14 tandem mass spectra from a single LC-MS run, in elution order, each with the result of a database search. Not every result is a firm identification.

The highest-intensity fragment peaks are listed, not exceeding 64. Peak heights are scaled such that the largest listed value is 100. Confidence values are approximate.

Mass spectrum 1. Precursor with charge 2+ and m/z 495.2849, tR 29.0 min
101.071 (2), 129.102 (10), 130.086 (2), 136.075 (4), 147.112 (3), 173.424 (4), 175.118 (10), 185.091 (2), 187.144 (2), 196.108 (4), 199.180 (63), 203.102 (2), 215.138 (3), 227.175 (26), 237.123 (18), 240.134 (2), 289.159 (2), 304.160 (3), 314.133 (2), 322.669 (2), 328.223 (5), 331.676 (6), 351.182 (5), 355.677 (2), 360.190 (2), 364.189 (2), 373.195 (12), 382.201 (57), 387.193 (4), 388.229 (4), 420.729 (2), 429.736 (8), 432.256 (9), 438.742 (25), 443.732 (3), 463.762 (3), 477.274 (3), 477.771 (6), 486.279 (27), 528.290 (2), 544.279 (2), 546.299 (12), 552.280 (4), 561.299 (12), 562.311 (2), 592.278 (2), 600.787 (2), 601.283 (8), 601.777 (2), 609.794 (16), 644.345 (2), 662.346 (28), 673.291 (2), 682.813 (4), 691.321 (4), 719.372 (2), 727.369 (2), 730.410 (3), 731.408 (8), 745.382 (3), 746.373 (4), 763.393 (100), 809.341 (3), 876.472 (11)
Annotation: {"175.118": "y1", "185.091": "internal TT-H2O", "187.144": "internal LT-CO", "199.180": "a2", "203.102": "internal TT", "215.138": "internal LT", "227.175": "b2", "304.160": "y2", "322.669": "y5-H2O++", "328.223": "b3", "331.676": "y5++", "373.195": "y6-H2O++", "382.201": "y6++", "429.736": "y7-H2O++", "432.256": "y3", "438.742": "y7++", "486.279": "precursor-H2O++", "561.299": "y4", "662.346": "y5", "745.382": "y6-H2O", "746.373": "y6-NH3", "763.393": "y6", "876.472": "y7"}
Top candidate: LLTTEKER
Confidence: 0.99

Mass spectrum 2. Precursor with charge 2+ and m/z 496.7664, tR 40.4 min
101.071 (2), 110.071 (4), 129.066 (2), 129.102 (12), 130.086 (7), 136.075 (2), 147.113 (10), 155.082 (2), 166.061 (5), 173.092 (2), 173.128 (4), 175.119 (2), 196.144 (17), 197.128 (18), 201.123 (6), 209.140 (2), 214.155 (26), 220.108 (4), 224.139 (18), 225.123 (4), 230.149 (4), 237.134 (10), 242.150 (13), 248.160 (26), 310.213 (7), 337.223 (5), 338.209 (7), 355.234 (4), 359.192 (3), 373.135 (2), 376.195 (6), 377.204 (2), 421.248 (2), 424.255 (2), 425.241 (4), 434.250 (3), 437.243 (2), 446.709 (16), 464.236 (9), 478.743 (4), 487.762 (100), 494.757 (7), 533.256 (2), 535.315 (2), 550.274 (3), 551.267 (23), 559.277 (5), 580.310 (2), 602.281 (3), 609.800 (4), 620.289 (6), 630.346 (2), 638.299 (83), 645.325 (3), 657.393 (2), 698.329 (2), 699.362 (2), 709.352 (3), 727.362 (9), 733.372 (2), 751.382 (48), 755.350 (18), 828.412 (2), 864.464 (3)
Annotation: {"101.071": "a1", "129.102": "y1-H2O", "130.086": "y1-NH3", "147.113": "y1", "173.128": "internal IS-CO", "201.123": "internal IS", "214.155": "a2", "224.139": "b2-H2O", "225.123": "b2-NH3", "230.149": "y2-H2O", "242.150": "b2", "248.160": "y2", "337.223": "b3-H2O", "338.209": "b3-NH3", "355.234": "b3", "359.192": "y3-H2O", "376.195": "y7++", "377.204": "y3", "424.255": "b4-H2O", "425.241": "b4-NH3", "464.236": "y4", "487.762": "precursor-H2O++", "533.256": "y5-H2O", "551.267": "y5", "620.289": "y6-H2O", "638.299": "y6", "727.362": "b7-H2O", "733.372": "y7-H2O", "751.382": "y7", "828.412": "b8-H2O", "864.464": "y8"}
Top candidate: QLISSSETK
Confidence: 0.99

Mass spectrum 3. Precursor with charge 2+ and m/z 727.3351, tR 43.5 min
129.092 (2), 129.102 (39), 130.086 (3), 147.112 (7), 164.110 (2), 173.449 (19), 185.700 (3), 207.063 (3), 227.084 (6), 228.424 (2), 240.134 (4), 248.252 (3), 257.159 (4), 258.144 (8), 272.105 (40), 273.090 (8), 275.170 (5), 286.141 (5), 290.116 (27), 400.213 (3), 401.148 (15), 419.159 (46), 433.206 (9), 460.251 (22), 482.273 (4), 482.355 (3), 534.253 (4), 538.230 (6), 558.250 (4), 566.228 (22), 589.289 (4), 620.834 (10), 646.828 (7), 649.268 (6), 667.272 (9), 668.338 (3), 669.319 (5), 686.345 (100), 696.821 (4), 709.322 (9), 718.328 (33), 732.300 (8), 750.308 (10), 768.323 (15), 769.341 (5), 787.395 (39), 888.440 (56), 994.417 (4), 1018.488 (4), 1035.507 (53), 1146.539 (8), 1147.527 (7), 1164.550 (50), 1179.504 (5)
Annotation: {"129.102": "y1-H2O", "130.086": "y1-NH3", "147.112": "y1", "257.159": "y2-H2O", "258.144": "y2-NH3", "272.105": "b2-H2O", "273.090": "b2-NH3", "275.170": "y2", "290.116": "b2", "401.148": "b3-H2O", "419.159": "b3", "460.251": "y4", "538.230": "a4", "566.228": "b4", "589.289": "y5", "646.828": "y11++", "649.268": "b5-H2O", "667.272": "b5", "668.338": "y6-H2O", "669.319": "y6-NH3", "686.345": "y6", "718.328": "precursor-H2O++", "750.308": "b6-H2O", "768.323": "b6", "787.395": "y7", "888.440": "y8", "994.417": "b8", "1018.488": "y9-NH3", "1035.507": "y9", "1146.539": "y10-H2O", "1147.527": "y10-NH3", "1164.550": "y10", "1179.504": "b10"}
Top candidate: C[+58.0055]KEFTTPEGQQK
Confidence: 0.90

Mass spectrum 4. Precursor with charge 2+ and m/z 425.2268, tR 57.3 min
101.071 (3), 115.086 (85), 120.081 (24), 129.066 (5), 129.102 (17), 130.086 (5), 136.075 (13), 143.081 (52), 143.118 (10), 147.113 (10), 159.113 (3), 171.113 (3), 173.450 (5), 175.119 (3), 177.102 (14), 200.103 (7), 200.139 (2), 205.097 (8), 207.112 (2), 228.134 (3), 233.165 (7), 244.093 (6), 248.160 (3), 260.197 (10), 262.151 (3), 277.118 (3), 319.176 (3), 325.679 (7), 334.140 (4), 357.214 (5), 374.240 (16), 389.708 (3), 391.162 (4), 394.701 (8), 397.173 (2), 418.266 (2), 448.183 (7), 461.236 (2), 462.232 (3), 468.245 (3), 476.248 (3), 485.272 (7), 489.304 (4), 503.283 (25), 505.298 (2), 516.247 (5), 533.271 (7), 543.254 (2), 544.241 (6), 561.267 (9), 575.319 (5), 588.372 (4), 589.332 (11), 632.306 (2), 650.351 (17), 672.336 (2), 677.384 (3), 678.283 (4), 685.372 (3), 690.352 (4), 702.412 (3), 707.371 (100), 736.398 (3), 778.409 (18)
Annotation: {"101.071": "internal AG-CO", "115.086": "a2", "120.081": "immonium F", "129.066": "internal AG", "129.102": "y1-H2O", "130.086": "y1-NH3", "143.081": "b2", "147.113": "y1", "177.102": "internal GF-CO", "200.103": "b3", "200.139": "internal NL-CO", "205.097": "internal GF", "228.134": "internal NL", "244.093": "internal EN", "260.197": "y2", "277.118": "internal FE", "325.679": "y5++", "334.140": "internal GFE", "357.214": "y3-NH3", "374.240": "y3", "389.708": "y7++", "391.162": "internal FEN", "448.183": "internal GFEN", "485.272": "y4-H2O", "503.283": "y4", "650.351": "y5", "690.352": "y6-NH3", "707.371": "y6", "778.409": "y7"}
Top candidate: AAGFENLK
Confidence: 0.99

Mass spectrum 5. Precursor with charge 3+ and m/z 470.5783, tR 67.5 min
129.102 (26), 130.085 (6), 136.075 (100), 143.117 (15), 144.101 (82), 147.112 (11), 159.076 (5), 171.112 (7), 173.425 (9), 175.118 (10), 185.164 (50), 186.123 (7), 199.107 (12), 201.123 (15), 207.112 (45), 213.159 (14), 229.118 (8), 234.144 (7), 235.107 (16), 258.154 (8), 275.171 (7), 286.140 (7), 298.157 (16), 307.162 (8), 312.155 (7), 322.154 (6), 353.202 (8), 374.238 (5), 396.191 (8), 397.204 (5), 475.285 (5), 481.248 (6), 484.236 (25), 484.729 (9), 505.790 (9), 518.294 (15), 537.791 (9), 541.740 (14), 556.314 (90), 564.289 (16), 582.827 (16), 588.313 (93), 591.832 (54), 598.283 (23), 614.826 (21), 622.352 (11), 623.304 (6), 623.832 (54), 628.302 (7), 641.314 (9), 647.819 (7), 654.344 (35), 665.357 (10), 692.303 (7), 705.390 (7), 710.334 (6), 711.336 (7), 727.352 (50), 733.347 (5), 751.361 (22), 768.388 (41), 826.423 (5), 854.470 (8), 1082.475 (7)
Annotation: {"136.075": "immonium Y", "175.118": "y1", "207.112": "a2", "235.107": "b2", "258.154": "y2-CH4SO", "322.154": "y2", "481.248": "y8++", "505.790": "y9-CH4SO++", "537.791": "y9++", "556.314": "y10-CH4SO++", "588.313": "y10++", "591.832": "y11-CH4SO++", "614.826": "y11-H2O++", "623.832": "y11++", "628.302": "y6-CH4SO", "692.303": "y6"}
Top candidate: YATLRLPSGEM[+15.9949]R
Confidence: 0.99

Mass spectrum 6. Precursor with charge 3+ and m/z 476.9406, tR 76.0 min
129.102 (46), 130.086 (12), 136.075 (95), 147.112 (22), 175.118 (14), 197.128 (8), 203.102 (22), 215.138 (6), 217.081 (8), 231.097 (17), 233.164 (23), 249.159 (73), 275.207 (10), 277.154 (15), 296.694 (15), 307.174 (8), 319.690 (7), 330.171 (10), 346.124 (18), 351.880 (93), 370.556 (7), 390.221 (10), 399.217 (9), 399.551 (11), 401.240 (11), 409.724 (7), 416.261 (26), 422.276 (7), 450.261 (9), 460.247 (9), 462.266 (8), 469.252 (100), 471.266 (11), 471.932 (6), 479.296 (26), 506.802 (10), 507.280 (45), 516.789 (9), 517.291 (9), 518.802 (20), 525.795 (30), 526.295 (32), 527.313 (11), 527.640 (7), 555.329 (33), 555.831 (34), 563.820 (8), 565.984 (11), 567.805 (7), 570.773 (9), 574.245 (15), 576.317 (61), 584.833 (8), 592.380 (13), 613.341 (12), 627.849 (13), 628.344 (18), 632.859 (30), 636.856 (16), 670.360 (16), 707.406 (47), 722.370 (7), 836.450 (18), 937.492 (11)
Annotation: {"175.118": "y1", "233.164": "a2", "351.880": "y8+++", "390.221": "y9+++", "401.240": "b6++", "416.261": "y3", "462.266": "y7-NH3++", "471.266": "precursor-NH3+++", "507.280": "b8++", "518.802": "y8-NH3++", "527.313": "y8++", "563.820": "b9++", "576.317": "y9-NH3++", "584.833": "y9++", "627.849": "b10++", "628.344": "y5", "632.859": "y10-NH3++"}
Top candidate: FLDLRRPDIQR
Confidence: 0.50
Other possibilities: FLDLRRPDLQR - 0.50
These differ only by I and L, which have the same mass.

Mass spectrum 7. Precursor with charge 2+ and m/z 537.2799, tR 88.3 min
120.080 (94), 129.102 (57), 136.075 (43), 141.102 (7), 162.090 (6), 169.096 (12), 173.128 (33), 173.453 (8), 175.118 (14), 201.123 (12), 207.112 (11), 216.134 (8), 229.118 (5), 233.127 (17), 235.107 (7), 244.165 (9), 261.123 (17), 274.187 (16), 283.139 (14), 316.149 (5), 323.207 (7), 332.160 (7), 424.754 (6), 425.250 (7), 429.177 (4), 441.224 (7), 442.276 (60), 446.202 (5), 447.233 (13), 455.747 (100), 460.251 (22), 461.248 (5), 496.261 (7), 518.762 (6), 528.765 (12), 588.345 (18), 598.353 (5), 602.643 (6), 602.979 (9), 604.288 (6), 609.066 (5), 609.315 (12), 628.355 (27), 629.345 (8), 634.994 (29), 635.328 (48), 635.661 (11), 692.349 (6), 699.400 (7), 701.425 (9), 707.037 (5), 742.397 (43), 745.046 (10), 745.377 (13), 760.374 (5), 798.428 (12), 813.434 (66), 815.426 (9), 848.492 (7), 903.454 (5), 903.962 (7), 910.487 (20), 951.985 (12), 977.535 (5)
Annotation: {"136.075": "immonium Y", "141.102": "internal PA-CO", "169.096": "internal PA", "175.118": "y1", "233.127": "a2", "261.123": "b2", "283.139": "internal PAN", "332.160": "b3", "425.250": "y4-NH3", "429.177": "b4-NH3", "442.276": "y4", "446.202": "b4", "447.233": "y8-NH3++", "455.747": "y8++", "528.765": "precursor-NH3++", "628.355": "y5", "742.397": "y6", "813.434": "y7", "910.487": "y8"}
Top candidate: YPANWPGLR
Confidence: 0.99

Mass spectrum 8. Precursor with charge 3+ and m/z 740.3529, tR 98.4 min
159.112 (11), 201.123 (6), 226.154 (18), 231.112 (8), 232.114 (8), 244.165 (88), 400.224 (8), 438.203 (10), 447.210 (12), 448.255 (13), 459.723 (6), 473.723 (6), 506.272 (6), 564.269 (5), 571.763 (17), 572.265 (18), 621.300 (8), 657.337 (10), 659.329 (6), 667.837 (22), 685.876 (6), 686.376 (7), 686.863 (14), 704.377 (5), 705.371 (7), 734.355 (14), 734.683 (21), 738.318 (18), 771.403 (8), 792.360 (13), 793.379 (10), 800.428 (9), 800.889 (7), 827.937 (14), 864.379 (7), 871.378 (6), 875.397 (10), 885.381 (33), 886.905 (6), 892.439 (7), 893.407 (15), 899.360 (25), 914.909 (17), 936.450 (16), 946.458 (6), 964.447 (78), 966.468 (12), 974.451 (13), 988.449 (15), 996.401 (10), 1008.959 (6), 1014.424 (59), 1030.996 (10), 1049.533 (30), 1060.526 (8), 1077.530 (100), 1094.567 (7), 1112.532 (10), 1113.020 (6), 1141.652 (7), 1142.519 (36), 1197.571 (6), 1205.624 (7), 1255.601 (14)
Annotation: {"159.112": "a2", "226.154": "y2-H2O", "244.165": "y2", "438.203": "b8-H2O++", "447.210": "b8++", "448.255": "y4", "473.723": "b9-H2O++", "506.272": "b4", "571.763": "y9++", "572.265": "y9++ isotope", "621.300": "b5", "659.329": "b12-NH3++", "667.837": "b12++", "734.355": "precursor-H2O+++", "734.683": "precursor-NH3+++", "738.318": "y6", "792.360": "b7", "875.397": "b8-H2O", "885.381": "y7", "893.407": "b8", "914.909": "b16++", "936.450": "a9", "964.447": "b9", "988.449": "b17++", "1014.424": "y8", "1049.533": "a10", "1077.530": "b10", "1142.519": "y9", "1205.624": "b11", "1255.601": "y10"}
Top candidate: SVYRDGNTAIKEFC[+58.0055]EGFPK
Confidence: 0.90

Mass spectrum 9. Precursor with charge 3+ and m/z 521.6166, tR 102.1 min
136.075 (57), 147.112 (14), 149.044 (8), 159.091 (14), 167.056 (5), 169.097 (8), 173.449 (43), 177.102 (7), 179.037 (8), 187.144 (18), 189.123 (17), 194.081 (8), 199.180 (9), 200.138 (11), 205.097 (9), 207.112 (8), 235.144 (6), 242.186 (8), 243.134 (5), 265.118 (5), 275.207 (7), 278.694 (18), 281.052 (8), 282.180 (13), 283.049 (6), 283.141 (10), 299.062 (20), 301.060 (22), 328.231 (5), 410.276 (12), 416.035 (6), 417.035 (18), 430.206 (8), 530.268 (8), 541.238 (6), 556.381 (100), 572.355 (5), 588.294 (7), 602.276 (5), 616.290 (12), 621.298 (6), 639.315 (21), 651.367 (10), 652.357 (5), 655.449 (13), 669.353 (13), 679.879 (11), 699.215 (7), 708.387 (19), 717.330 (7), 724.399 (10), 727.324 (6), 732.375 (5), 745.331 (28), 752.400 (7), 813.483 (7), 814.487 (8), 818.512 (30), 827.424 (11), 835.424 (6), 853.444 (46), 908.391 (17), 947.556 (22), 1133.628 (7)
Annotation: {"136.075": "immonium Y", "147.112": "y1", "159.091": "immonium W", "169.097": "internal PA", "177.102": "a2", "205.097": "b2", "242.186": "internal LK", "275.207": "y2", "278.694": "y5++", "282.180": "internal PAL", "283.141": "internal GGPA", "328.231": "y6++", "410.276": "internal PALK", "430.206": "b5", "556.381": "y5", "588.294": "a6", "616.290": "b6", "651.367": "y11++", "655.449": "y6", "679.879": "y12++", "708.387": "y13++", "717.330": "a7", "727.324": "b7-H2O", "745.331": "b7", "818.512": "y7", "908.391": "b8", "947.556": "y8", "1133.628": "y9"}
Top candidate: FGGPAWEYVPALKK
Confidence: 0.99

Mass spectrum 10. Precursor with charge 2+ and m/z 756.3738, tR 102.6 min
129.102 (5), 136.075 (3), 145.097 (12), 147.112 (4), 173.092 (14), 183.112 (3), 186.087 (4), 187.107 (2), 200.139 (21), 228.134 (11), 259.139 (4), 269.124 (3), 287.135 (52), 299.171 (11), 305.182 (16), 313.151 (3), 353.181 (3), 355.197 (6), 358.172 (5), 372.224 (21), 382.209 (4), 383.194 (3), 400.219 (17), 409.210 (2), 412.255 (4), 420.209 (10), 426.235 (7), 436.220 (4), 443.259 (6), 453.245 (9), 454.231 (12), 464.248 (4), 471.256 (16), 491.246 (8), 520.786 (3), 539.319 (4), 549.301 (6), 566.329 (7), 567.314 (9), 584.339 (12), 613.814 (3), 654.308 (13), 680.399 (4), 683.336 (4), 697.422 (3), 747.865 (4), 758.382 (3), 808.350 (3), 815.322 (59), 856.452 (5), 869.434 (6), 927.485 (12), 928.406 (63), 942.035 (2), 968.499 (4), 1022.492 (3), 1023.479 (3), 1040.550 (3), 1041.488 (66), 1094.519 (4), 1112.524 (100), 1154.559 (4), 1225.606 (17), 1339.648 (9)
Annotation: {"129.102": "y1-H2O", "136.075": "immonium Y", "145.097": "a2", "147.112": "y1", "173.092": "b2", "186.087": "internal AN", "200.139": "internal NI-CO", "228.134": "internal NI", "259.139": "a3", "269.124": "b3-H2O", "287.135": "b3", "299.171": "internal ANI", "305.182": "y3", "372.224": "a4", "382.209": "b4-H2O", "383.194": "b4-NH3", "400.219": "b4", "412.255": "internal NIAL", "420.209": "y4", "443.259": "a5", "453.245": "b5-H2O", "454.231": "b5-NH3", "471.256": "b5", "491.246": "y5", "566.329": "b6-H2O", "567.314": "b6-NH3", "584.339": "b6", "654.308": "y6", "680.399": "b7-NH3", "697.422": "b7", "747.865": "precursor-NH3++", "815.322": "y7", "928.406": "y8", "1023.479": "y9-H2O", "1041.488": "y9", "1094.519": "y10-H2O", "1112.524": "y10", "1225.606": "y11", "1339.648": "y12"}
Top candidate: TANIALIC[+58.0055]YADGTK
Confidence: 0.90

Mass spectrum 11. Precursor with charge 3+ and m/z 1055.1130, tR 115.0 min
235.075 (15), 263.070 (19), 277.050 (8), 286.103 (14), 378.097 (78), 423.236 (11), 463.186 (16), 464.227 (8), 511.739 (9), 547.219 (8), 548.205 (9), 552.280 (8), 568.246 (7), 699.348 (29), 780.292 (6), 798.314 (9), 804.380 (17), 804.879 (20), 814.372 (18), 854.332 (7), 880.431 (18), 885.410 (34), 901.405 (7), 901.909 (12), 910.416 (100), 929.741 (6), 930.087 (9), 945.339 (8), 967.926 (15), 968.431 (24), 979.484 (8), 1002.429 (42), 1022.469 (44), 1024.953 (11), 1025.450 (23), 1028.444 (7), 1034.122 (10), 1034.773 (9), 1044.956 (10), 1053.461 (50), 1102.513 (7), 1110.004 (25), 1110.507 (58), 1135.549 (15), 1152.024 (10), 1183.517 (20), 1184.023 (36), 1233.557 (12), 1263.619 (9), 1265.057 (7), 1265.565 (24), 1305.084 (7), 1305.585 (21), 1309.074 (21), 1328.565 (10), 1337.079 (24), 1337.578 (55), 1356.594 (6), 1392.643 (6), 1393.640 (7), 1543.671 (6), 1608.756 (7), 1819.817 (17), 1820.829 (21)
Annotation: {"235.075": "a2", "263.070": "b2", "277.050": "internal C[+58.0055]D", "378.097": "b3", "423.236": "y3", "463.186": "internal ADFE", "511.739": "y8++", "548.205": "b5", "552.280": "y4", "699.348": "y5", "780.292": "b7-H2O", "804.380": "y13++", "804.879": "y13++ isotope", "814.372": "y6", "885.410": "y7", "901.405": "y15-H2O++", "901.909": "y15-NH3++", "910.416": "y15++", "945.339": "b8", "967.926": "y16++", "968.431": "y16++ isotope", "1022.469": "y8", "1024.953": "y17++", "1025.450": "y17++ isotope", "1044.956": "y18-NH3++", "1053.461": "y18++", "1110.004": "y19++", "1110.507": "y19++ isotope", "1135.549": "y9", "1183.517": "y20++", "1184.023": "y20++ isotope", "1263.619": "y10", "1265.057": "y21++", "1305.084": "y23-CH4SO++", "1305.585": "y23-CH4SO++ isotope", "1328.565": "y23-NH3++", "1337.079": "y23++", "1337.578": "y23++ isotope", "1392.643": "y11", "1393.640": "y24++", "1819.817": "y15", "1820.829": "y15 isotope"}
Top candidate: TC[+58.0055]DIGSYM[+15.9949]LGNDPDTNEQLHADFEFTR
Confidence: 0.90

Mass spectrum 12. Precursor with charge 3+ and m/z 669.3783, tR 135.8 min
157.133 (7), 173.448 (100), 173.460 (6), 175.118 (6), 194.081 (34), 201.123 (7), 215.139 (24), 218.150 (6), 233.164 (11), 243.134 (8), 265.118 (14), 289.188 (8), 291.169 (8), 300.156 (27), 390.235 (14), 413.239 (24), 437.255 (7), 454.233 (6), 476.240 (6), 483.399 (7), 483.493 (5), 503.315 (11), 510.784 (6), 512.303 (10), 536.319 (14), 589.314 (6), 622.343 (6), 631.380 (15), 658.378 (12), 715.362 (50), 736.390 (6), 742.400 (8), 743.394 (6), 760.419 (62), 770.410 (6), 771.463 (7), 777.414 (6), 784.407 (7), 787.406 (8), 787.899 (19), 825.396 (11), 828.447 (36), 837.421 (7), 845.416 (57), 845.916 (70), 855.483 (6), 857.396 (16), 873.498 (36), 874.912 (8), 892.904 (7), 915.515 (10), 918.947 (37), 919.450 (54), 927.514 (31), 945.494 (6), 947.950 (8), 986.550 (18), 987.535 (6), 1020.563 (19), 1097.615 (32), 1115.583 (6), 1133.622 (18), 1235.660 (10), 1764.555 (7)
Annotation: {"201.123": "y2-NH3", "218.150": "y2", "289.188": "y3", "390.235": "y4", "437.255": "y8++", "503.315": "y5", "510.784": "y9++", "631.380": "y6", "658.378": "b6", "742.400": "y7-H2O", "743.394": "y7-NH3", "760.419": "y7", "771.463": "b7", "855.483": "y8-H2O", "873.498": "y8", "915.515": "b9", "986.550": "b10", "1020.563": "y9", "1133.622": "b11", "1235.660": "y12"}
Top candidate: SKELSLLSGAFLEQLTAAK
Confidence: 0.99

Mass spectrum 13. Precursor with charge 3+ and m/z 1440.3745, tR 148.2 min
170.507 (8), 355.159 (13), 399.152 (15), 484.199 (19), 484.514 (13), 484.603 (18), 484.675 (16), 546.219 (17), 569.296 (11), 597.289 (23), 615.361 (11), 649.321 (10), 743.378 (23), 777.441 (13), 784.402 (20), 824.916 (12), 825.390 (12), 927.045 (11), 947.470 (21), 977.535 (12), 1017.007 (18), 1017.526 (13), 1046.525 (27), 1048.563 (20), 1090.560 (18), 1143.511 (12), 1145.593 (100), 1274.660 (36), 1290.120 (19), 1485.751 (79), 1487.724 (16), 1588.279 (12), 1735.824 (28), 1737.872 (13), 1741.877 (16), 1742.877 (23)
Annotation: {"355.159": "internal PEQ", "399.152": "internal PDGE", "484.199": "internal PEQE", "546.219": "internal PDGEF", "597.289": "internal PEQEL", "743.378": "y14++", "777.441": "y7", "784.402": "b7", "824.916": "y15++", "947.470": "b8", "977.535": "y9", "1017.007": "y19++", "1046.525": "b9", "1048.563": "y10", "1090.560": "y20++", "1145.593": "b10", "1274.660": "y12", "1485.751": "y14", "1735.824": "y16", "1741.877": "b15", "1742.877": "b15 isotope"}
Top candidate: ELGFTHVYVVPEQELPDGEFPTVSYPNPEAAEAFELGLK
Confidence: 0.90

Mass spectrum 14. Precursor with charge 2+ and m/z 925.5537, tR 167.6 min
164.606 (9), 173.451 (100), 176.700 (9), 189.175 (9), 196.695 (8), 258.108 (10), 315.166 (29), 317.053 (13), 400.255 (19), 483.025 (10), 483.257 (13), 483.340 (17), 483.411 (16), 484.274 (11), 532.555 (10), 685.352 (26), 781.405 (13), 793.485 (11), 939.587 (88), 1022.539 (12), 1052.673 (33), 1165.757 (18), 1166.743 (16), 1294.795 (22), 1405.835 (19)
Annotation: {"258.108": "internal QE", "315.166": "b3", "484.274": "internal IQEI", "685.352": "b6", "781.405": "b7-NH3", "939.587": "y8", "1052.673": "y9", "1165.757": "y10", "1294.795": "y11", "1405.835": "y12-NH3"}
Top candidate: ISNIQEILPLLEQIVK
Confidence: 0.90

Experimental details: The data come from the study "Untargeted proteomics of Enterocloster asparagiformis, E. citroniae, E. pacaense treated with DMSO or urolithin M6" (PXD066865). The sample: material: cell lysate; treatment: vehicle (DMSO); time: 4 h. Proteolysis: trypsin. Instrument used: Orbitrap Fusion.